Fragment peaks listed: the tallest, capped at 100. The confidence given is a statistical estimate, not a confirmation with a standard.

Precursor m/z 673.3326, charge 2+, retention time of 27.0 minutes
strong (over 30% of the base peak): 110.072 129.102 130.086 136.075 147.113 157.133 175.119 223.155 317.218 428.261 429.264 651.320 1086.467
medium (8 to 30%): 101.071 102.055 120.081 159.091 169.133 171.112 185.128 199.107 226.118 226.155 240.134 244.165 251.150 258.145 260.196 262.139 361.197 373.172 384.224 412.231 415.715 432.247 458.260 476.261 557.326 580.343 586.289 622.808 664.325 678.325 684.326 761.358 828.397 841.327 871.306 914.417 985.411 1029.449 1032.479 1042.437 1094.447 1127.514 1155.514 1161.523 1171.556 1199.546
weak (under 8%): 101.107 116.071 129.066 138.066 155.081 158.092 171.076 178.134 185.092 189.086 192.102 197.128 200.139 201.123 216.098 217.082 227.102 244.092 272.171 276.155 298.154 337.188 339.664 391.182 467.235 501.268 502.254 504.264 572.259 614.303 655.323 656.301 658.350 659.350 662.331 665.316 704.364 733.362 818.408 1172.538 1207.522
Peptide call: TPVDRDTEDGLK
Match confidence: high
Modifications: none
Molecular formula: C55H92N16O23
Error: -1.1 ppm
Share of listed intensity explained: 33%
Bond coverage: 8 of 11
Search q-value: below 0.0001
Source protein: Kelch-like protein 11 (KLHL11, Q9NVR0)
Order taken from the database: V3-D4, R5-D6, T7-E8
Ions assigned: 101.107: Imm-K, 102.055: Imm-E, 129.102: y1-H2O+, 130.086: y1-NH3+, 147.113: y1+, 171.112: a2+, 199.107: b2+, 260.196: y2+, 317.218: y3+, 432.247: y4+, 467.235: y8++, 622.808: y11++, 662.331: y6+, 664.325: precursor-H2O++, 684.326: b6+, 914.417: b8+, 1029.449: b9+, 1086.467: b10+, 1171.556: a11+, 1199.546: b11+

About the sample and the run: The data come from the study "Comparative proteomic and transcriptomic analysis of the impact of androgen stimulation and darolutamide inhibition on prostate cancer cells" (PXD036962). The sample originates from Homo sapiens. Experimental condition: strain: VCaP; material: prostate cancer cell line. The proteins had been digested by trypsin. Spectra were recorded on Q Exactive Plus using HCD fragmentation.